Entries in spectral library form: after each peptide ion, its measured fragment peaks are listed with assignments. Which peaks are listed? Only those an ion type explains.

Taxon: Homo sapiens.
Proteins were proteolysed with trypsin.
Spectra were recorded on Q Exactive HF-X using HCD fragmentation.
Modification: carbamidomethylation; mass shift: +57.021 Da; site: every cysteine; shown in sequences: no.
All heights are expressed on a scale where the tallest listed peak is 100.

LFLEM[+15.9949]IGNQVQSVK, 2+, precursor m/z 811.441
120.082: 31 [immonium F]; 129.103: 30 [y1-H2O]; 147.114: 33 [y1]; 233.166: 81 [a2]; 261.161: 100 [b2]; 333.216: 38 [y3]
374.245: 18 [b3]; 390.169: 26 [internal LEM[+15.9949]]; 461.277: 32 [y4]; 560.342: 22 [y5]; 859.470: 89 [y8]; 972.554: 30 [y9]
1119.584: 20 [y10]; 1248.625: 21 [y11]
Match confidence: 0.99

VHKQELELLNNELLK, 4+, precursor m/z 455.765
102.056: 45 [immonium E]; 129.103: 45 [y1-H2O]; 130.086: 39 [y1-NH3]; 147.113: 92 [y1]; 237.134: 23 [b2]; 243.135: 28 [internal EL]
244.094: 21 [internal NE]; 260.198: 45 [y2]; 368.211: 33 [b6(2+)]; 373.284: 45 [y3]; 423.734: 19 [b7-H2O(2+)]; 432.738: 52 [b7(2+)]
475.277: 60 [b4-H2O]; 489.273: 100 [b8(2+)]; 616.367: 22 [y5]; 713.390: 29 [y6-NH3]
Match confidence: 0.99

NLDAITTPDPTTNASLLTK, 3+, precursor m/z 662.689
129.103: 19 [y1-H2O]; 130.087: 16 [y1-NH3]; 147.114: 25 [y1]; 200.140: 100 [a2]; 211.109: 14 [b2-NH3]; 213.088: 69 [internal PD]
216.099: 13 [internal TN]; 228.136: 75 [b2]; 248.161: 20 [y2]; 343.164: 23 [b3]; 397.173: 13 [b4-NH3]; 414.201: 39 [b4]
523.300: 79 [y10(2+)]; 620.343: 18 [y12-H2O(2+)]; 629.341: 25 [y12(2+)]; 746.442: 20 [y7]; 847.498: 18 [y8]; 1027.572: 14 [y10-H2O]
1045.583: 35 [y10]; 1257.670: 21 [y12]
Match confidence: 0.99